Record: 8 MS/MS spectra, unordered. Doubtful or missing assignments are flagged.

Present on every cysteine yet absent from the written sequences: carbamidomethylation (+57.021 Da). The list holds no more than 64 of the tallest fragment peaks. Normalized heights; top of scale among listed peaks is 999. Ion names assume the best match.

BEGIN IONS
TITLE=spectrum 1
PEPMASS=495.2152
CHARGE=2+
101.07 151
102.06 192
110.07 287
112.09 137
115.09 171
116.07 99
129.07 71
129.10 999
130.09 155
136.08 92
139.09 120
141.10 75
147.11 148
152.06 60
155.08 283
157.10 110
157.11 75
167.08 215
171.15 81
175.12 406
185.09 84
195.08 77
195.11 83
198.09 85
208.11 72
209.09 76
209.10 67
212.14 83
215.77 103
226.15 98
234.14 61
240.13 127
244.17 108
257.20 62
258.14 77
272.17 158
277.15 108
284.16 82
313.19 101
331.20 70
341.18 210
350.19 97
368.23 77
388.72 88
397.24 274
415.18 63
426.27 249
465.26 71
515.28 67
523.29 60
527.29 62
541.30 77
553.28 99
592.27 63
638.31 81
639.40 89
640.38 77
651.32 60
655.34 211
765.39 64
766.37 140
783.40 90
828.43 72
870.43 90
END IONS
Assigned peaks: -
Candidates, best first: unidentified

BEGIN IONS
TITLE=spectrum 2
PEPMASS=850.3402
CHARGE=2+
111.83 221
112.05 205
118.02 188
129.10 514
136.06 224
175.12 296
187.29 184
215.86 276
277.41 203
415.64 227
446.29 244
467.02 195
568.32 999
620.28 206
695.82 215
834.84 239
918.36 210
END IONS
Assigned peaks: -
Candidates, best first: not identified

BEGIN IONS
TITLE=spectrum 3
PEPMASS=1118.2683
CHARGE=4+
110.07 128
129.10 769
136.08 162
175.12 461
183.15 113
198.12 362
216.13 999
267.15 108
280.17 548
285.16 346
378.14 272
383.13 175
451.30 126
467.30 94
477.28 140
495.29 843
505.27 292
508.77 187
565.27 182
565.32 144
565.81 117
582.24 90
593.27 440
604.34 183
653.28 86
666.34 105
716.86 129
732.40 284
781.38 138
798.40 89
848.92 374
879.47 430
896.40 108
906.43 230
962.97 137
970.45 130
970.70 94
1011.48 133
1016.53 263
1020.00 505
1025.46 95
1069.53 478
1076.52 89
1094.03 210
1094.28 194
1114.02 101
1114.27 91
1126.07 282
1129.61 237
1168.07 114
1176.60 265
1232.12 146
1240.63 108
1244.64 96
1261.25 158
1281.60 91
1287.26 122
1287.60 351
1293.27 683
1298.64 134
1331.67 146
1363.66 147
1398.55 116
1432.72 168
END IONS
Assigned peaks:
175.12: y1
505.27: y4
604.34: y5
732.40: y6
879.47: y7
1016.53: y8
508.77: y8^2+
1129.61: y9
1244.64: y10
1331.67: y11
666.34: y11^2+
1432.72: y12
716.86: y12^2+
798.40: y13^2+
848.92: y14^2+
906.43: y15^2+
962.97: y16^2+
1020.00: y17^2+
1069.53: y18^2+
1126.07: y19^2+
1176.60: y20^2+
1240.63: y21^2+
1293.27: y33^3+
216.13: b2
383.13: b3
593.27: b5
1011.48: y17-17^2+
1232.12: y21-17^2+
198.12: b2-18
285.16: b3-98
495.29: b5-98
1076.52: b10-98
565.27: a5
1114.02: p-17^4+
378.14: int(S[Phospho]PL)
582.24: int(PPEEE)
653.28: int(PPEEEA)
110.07: Imm-H
136.08: Imm-Y
1114.27: p-17^4+ isotope
Candidates, best first: {"SKS[Phospho]PLPPEEEAKDEEEDQTLVNLDTYTSDLHFQVSKDR": "95%"}
PTMs: phosphorylation on S3 | Order not shown by the fragments: S1-K2, P4-L5, P6-D17, S35-D37

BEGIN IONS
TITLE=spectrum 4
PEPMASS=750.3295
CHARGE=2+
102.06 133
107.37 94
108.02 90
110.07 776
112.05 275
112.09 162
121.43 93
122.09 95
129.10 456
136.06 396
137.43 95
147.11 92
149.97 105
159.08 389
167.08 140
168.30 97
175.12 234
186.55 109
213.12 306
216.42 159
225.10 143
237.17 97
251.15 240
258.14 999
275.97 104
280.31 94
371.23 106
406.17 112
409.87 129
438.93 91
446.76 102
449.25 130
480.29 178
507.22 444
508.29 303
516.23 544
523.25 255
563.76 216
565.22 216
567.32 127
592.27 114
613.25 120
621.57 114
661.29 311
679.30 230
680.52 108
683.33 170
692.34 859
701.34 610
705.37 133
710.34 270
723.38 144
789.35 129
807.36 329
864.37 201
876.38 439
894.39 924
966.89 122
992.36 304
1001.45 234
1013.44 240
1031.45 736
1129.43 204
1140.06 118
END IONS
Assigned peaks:
175.12: y1
523.25: y5
992.36: y9
1129.43: y10
565.22: y10^2+
159.08: b2
258.14: b3
371.23: b4
508.29: b5
723.38: b7
592.27: y6-98
679.30: y7-98
807.36: y8-98
894.39: y9-98
1031.45: y10-98
516.23: y10-98^2+
613.25: y11-17^2+
705.37: b7-18
480.29: a5
701.34: p-98^2+
225.10: int(HS)
251.15: int(LH)
110.07: Imm-H
112.09: Imm-R-17
Candidates, best first: {"SAVLHSQSS[Phospho]SSSSR": "70%", "SAVLHSQS[Phospho]SSSSSR": "15%"}
Same sequence; the site is what is uncertain.

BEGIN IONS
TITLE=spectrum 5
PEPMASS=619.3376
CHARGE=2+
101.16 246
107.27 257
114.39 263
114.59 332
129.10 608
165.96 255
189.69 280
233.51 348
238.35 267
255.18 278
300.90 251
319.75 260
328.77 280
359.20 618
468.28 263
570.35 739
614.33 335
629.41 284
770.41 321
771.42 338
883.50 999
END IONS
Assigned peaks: -
Candidates, best first: no reliable match

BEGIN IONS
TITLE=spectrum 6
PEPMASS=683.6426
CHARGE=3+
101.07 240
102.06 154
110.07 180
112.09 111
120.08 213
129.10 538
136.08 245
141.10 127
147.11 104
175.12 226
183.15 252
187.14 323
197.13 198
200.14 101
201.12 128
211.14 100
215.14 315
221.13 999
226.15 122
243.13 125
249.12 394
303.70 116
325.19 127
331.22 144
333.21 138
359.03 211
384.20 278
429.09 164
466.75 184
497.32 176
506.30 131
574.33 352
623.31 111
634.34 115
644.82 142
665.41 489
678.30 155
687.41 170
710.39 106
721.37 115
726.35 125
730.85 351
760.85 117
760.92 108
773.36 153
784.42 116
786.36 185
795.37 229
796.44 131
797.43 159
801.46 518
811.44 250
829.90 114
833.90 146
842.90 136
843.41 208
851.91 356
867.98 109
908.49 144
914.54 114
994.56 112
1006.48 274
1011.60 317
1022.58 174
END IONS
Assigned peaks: -
Candidates, best first: no confident match

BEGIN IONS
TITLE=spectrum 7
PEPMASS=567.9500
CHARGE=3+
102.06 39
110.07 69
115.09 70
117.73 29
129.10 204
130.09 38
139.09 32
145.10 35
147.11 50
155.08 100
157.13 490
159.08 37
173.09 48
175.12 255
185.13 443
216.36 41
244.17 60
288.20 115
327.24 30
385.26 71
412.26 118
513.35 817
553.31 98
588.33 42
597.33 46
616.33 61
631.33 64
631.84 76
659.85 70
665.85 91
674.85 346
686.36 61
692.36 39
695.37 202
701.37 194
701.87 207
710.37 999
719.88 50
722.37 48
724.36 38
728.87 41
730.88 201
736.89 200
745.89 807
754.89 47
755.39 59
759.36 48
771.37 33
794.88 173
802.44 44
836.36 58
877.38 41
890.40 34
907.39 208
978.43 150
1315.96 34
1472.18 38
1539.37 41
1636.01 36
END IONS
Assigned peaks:
175.12: y1
288.20: y2
385.26: y3
513.35: y4
802.44: y7
553.31: y9^2+
759.36: y13^2+
794.88: y14^2+
185.13: b2
631.33: y11-98^2+
674.85: y12-98^2+
710.37: y13-98^2+
745.89: y14-98^2+
157.13: a2
159.08: int(AS)
631.84: y11-98^2+ isotope
Candidates, best first: {"IAASS[Phospho]SFRSSDKPIR": "70%", "IAASSS[Phospho]FRSSDKPIR": "25%", "IAAS[Phospho]SSFRSSDKPIR": "5%"}
Same sequence; the site is what is uncertain.

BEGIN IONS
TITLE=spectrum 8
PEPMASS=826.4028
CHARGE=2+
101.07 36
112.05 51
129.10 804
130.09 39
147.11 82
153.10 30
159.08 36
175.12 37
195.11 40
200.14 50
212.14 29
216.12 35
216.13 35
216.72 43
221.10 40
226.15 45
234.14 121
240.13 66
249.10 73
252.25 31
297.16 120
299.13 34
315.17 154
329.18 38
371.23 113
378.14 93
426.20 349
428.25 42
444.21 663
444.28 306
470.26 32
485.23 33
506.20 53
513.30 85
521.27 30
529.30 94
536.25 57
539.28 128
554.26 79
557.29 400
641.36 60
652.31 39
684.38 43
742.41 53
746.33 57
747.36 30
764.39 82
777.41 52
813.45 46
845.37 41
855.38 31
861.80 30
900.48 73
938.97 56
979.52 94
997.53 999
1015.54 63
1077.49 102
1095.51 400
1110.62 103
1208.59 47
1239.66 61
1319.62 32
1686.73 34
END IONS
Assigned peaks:
147.11: y1
234.14: y2
444.28: y4
1095.51: y10
1208.59: y11
315.17: b3
444.21: b4
557.29: b5
129.10: y1-18
130.09: y1-17
216.13: y2-18
513.30: y5-98
641.36: y6-98
742.41: y7-98
813.45: y8-98
900.48: y9-98
997.53: y10-98
1077.49: y10-18
1110.62: y11-98
1239.66: y12-98
1319.62: y12-18
684.38: y13-98^2+
297.16: b3-18
426.20: b4-18
539.28: b5-18
159.08: a2
529.30: a5
777.41: p-98^2+
200.14: int(AK)
329.18: int(AKE)
371.23: int(KEI)
378.14: int(S[Phospho]PI)
485.23: int(PSATQ)
506.20: int(QS[Phospho]PI)
101.07: Imm-Q
Candidates, best first: {"DAKEIPSATQS[Phospho]PISK": "95%"}
PTMs: phosphorylation on S11 | Order not shown by the fragments: D1-K3, P6-S11, P12-I13

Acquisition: Organism: Homo sapiens. Instrument = Q Exactive HF.